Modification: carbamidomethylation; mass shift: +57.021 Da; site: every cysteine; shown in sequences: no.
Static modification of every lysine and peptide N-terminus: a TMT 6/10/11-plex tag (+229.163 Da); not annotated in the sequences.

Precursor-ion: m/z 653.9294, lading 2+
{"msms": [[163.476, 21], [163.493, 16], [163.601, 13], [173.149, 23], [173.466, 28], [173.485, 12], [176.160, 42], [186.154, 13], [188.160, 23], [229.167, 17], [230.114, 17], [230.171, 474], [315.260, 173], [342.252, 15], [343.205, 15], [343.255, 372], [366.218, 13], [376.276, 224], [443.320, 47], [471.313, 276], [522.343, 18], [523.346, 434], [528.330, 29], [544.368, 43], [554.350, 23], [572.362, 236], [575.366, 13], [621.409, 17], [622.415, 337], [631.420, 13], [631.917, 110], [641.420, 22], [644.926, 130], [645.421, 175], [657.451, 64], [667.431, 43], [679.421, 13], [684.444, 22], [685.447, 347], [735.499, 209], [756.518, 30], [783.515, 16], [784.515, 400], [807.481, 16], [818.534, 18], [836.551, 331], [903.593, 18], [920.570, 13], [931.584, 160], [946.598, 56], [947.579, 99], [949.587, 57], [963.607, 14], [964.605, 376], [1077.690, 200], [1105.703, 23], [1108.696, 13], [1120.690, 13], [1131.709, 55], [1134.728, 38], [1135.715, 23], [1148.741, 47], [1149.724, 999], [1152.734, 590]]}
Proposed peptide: LQTLVFK
Match probability: 0.99
Could also be: n/a
Modified residues: only the fixed ones | Calculated mass: 1305.8426 Da | Precursor mass error: +1.3 ppm | Matched intensity: 66% | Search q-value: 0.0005 | Residues whose order the peaks leave open: none
Matched peaks: 376.276: y(1) | 523.346: y(2) | 622.415: y(3) | 735.499: y(4) | 836.551: y(5) | 964.605: y(6) | 343.255: b(1) | 471.313: b(2) | 572.362: b(3) | 685.447: b(4) | 784.515: b(5) | 931.584: b(6) | 818.534: y(5)-H2O | 946.598: y(6)-H2O | 947.579: y(6)-NH3 | 554.350: b(3)-H2O | 667.431: b(4)-H2O | 315.260: a(1) | 443.320: a(2) | 544.368: a(3) | 657.451: a(4) | 756.518: a(5) | 903.593: a(6) | 644.926: precursor-H2O²⁺ | 645.421: precursor-NH3²⁺ | 230.114: int. QT | 230.171: whole tag

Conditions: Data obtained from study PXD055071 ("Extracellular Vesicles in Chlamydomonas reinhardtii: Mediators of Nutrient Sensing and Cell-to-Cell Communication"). The material is from Chlamydomonas reinhardtii. Conditions of this sample: material: extracellular vesicles from culture medium. Enzyme: trypsin. MS/MS on Orbitrap Fusion, fragmentation by HCD.